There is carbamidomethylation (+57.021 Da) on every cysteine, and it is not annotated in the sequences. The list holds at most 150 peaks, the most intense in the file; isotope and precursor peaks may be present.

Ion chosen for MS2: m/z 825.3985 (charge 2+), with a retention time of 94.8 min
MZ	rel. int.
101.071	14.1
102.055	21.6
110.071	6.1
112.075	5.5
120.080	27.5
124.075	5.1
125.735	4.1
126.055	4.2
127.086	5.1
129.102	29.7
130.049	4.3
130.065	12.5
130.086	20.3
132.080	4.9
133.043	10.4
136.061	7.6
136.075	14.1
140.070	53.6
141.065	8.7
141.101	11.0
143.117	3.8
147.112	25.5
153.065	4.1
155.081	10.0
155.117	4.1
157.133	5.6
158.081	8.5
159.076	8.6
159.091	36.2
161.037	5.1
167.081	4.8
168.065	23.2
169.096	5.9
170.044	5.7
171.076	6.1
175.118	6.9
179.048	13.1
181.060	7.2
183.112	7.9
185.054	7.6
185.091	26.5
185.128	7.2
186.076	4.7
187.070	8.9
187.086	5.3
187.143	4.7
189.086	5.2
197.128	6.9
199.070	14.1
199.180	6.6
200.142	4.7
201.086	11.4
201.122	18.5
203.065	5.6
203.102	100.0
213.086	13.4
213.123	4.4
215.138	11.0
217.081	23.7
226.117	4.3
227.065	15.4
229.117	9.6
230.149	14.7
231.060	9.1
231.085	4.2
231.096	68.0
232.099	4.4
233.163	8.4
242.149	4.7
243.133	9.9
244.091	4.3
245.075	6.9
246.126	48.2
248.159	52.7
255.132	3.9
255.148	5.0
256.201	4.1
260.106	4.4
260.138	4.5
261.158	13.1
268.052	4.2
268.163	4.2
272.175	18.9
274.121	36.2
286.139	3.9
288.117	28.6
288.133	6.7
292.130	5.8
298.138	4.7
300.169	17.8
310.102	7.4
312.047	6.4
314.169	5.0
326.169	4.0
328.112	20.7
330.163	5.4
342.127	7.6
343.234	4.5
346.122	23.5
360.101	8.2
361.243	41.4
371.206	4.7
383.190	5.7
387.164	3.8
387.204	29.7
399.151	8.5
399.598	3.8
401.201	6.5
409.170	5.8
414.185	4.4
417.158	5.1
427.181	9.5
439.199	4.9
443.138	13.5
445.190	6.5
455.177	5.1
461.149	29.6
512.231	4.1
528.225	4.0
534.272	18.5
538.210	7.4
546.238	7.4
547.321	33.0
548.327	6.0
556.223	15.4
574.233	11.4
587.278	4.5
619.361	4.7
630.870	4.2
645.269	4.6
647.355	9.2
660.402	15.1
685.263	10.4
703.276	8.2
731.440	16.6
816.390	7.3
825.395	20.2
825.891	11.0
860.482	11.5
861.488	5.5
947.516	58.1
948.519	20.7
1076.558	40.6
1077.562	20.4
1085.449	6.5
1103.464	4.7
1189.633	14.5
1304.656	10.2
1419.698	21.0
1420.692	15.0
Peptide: TEDDLESEALWLTK
Posterior probability: 99%
Calculated mass: 1648.7832 Da; Error: -0.5 ppm; Explained intensity: 62%; Bonds covered: 12 of 13; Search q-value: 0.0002; Taxon: Brugia malayi; Precursor neutral mass: 1648.782 Da
Marked peaks: immonium E 102.055, y1-H2O 129.102, y1-NH3 130.086, y1 147.112, internal AL-CO 157.133, immonium W 159.091, internal AL 185.128, internal LT-CO 187.143, internal ES-CO 189.086, internal LT-H2O 197.128, internal ES-H2O 199.070, internal EA 201.086, internal DL-CO 201.122, internal DD-CO 203.065, a2 203.102, b2-H2O 213.086, internal LT 215.138, internal ES 217.081, internal ED-H2O 227.065, internal DL 229.117, y2-H2O 230.149, internal DD 231.060, b2 231.096, b2 isotope 232.099, internal LE 243.133, internal ED 245.075, y2 248.159, internal LW-CO 272.175, internal SEA 288.117, internal LW 300.169, internal EAL 314.169, b3-H2O 328.112, internal LES 330.163, y3-H2O 343.234, b3 346.122, internal EDD 360.101, y3 361.243, internal ALW 371.206, internal SEAL 401.201, internal ESEA 417.158, b4-H2O 443.138, internal DLES 445.190, b4 461.149, a5 546.238, y4 547.321, y4 isotope 548.327, b5-H2O 556.223, b5 574.233, y5 660.402, b6-H2O 685.263, b6 703.276, y6 731.440, parent-H2O++ 816.390, parent++ 825.395, parent++ isotope 825.891, y7 860.482, y7 isotope 861.488, y8 947.516, y8 isotope 948.519, y9 1076.558, y9 isotope 1077.562, b10-H2O 1085.449, b10 1103.464, y10 1189.633, y11 1304.656, y12 1419.698, y12 isotope 1420.692

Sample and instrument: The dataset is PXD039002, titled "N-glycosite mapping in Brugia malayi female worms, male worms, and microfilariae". This sample is of Brugia malayi origin. Experimental condition: material: microfilariae; time: microfilariae; treatment: PNGase F deglycosylation in 18O water; extract: total tryptic peptides (no enrichment). The enzyme used for digestion was trypsin. Fragment spectra were generated by HCD and measured on Q Exactive.